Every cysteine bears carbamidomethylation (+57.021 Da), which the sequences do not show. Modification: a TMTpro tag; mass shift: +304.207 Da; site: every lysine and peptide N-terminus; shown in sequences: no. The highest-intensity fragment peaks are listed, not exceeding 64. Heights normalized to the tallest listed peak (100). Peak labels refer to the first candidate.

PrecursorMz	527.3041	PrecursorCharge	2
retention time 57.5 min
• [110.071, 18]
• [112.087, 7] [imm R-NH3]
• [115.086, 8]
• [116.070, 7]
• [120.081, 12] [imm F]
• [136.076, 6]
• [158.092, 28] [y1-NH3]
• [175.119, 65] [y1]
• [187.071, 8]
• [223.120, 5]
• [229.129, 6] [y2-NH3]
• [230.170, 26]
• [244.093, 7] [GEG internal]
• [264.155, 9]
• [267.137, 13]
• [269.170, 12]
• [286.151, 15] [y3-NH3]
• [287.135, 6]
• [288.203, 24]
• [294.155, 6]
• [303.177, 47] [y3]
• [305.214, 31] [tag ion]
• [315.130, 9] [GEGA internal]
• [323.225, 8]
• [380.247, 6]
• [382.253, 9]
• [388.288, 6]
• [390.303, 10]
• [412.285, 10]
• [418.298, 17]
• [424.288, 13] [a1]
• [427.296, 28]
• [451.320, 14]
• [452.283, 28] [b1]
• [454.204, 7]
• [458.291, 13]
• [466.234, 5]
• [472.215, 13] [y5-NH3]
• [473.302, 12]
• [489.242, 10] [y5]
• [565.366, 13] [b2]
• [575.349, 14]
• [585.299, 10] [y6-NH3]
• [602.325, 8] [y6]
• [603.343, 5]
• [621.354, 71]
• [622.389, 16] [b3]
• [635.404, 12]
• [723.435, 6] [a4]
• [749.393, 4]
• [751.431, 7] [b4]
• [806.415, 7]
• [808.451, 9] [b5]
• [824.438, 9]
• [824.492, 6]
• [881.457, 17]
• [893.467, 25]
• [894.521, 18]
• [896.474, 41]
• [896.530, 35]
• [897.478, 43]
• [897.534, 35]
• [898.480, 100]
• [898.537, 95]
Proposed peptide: FIGEGAR
Chance of being right: 0.99
Modifications: only the fixed ones
Chemical formula: C41[13C]7H77N11[15N]2O13
Calculated monoisotopic mass: 1052.5939 Da
Precursor error: -0.3 ppm
Backbone bonds with an ion: 6 of 6
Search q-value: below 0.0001
From protein: 26S proteasome regulatory subunit 8 (Psmc5, P62196)
Location: 223-229
Order taken from the database: none

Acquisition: Origin (species): Mus musculus. Conditions of this sample: material: chondrocytes; extract: total protein (unenriched); fraction: 06. The sample was digested using trypsin. Instrument = Orbitrap Fusion Lumos.